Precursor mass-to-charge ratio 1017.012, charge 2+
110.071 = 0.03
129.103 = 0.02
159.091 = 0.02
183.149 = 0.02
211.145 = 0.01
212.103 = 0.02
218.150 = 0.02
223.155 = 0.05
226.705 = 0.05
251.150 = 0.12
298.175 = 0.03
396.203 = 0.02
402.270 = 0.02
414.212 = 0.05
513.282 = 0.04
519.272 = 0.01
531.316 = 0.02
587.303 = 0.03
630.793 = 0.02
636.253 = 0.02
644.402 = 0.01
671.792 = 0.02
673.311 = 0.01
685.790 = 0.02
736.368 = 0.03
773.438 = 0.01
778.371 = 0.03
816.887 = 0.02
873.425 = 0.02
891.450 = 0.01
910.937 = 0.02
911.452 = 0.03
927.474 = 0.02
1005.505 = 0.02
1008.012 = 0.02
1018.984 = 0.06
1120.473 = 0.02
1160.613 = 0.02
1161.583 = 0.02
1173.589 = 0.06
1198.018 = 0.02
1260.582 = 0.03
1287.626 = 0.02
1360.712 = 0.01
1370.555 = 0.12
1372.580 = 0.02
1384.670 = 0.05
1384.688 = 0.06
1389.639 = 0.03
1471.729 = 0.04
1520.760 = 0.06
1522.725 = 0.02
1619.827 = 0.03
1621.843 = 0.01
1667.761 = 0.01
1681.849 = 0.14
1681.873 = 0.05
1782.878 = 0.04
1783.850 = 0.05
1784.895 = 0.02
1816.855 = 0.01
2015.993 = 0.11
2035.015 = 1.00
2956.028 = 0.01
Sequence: HLYVC(cam)SIC(cam)QVEIEALAK
Confidence in the match: 99%
Close rivals: none
PTMs: carbamidomethylation on C5 and carbamidomethylation on C8
Calculated mass: 2032.0122 Da
Cleavages seen: 10 of 16
Protein: Ubiquitin carboxyl-terminal hydrolase 20 (USP20, Q9Y2K6)
Organism: Homo sapiens
Precursor neutral mass: 2032.009 Da
Order not shown by the fragments: H1-L2, S6-I7, C8-V10, A14-L15, A16-K17
Annotation:
| m/z | ion |
|---|---|
| 218.150 | y2 |
| 402.270 | y4 |
| 531.316 | y5 |
| 644.402 | y6 |
| 773.438 | y7 |
| 1160.613 | y10 |
| 1360.712 | y12 |
| 1520.760 | y13 |
| 1619.827 | y14 |
| 1782.878 | y15 |
| 251.150 | b2 |
| 414.212 | b3 |
| 513.282 | b4 |
| 673.311 | b5 |
| 873.425 | b7 |
| 1260.582 | b10 |
| 630.793 | b10 2+ |
| 1389.639 | b11 |
| 129.103 | y1-H2O |
| 396.203 | b3-H2O |
| 1372.580 | b11-NH3 |
| 223.155 | a2 |
| 1008.012 | p-H2O 2+ |
| 110.071 | H immonium |

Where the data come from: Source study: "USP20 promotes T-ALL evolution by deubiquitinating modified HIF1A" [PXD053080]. The biological source of the sample is Homo sapiens. Experimental condition: material: cell lysate immunoprecipitate; genotype: USP20-Flag overexpression; treatment: anti-Flag (USP20-Flag) pull-down. Proteolytic enzyme: trypsin. The data come from Orbitrap Exploris 480. Where isotope peaks gave a fragment's charge, it was converted to its singly charged m/z.